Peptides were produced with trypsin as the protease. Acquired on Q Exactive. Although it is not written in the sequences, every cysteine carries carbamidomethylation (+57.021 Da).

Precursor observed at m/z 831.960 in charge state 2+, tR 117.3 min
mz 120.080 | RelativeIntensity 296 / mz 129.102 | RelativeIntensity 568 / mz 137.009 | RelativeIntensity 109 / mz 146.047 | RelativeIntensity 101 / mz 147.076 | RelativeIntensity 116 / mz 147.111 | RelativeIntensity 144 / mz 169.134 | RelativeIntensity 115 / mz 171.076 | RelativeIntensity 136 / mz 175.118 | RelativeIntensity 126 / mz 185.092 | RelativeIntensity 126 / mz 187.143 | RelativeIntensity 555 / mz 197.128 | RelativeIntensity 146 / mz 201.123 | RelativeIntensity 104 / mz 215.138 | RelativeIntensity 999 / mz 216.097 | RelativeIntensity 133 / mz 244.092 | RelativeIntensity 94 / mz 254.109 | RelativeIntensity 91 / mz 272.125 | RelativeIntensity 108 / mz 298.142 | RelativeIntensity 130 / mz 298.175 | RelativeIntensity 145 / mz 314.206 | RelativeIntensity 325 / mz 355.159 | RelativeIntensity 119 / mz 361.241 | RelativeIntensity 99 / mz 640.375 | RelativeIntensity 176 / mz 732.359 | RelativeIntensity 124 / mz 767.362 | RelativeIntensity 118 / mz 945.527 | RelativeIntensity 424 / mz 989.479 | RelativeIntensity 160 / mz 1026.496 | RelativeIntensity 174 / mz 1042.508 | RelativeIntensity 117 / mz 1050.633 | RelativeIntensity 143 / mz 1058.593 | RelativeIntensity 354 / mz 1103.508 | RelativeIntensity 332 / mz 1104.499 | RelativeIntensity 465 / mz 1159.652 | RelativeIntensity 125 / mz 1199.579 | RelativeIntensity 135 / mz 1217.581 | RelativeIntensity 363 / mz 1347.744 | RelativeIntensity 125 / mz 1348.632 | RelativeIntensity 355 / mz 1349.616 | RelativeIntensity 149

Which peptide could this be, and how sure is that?
LTTSTTIENVEITIK
Confidence: very high, 99%
Other possibilities: none

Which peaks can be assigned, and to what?
y1+: 147.111
y3+: 361.241
y8+: 945.527
y9+: 1058.593
y10+: 1159.652
y12+: 1347.744
b2+: 215.138
y1-H2O+: 129.102
b2-H2O+: 197.128
b3-H2O+: 298.175
a2+: 187.143

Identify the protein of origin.
Gamma-adducin isoform a (ADD3, I0FKC7, Macaca mulatta), residues 649 to 663 (other genes whose proteins hold it: 1).

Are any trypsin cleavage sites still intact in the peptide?
It has none.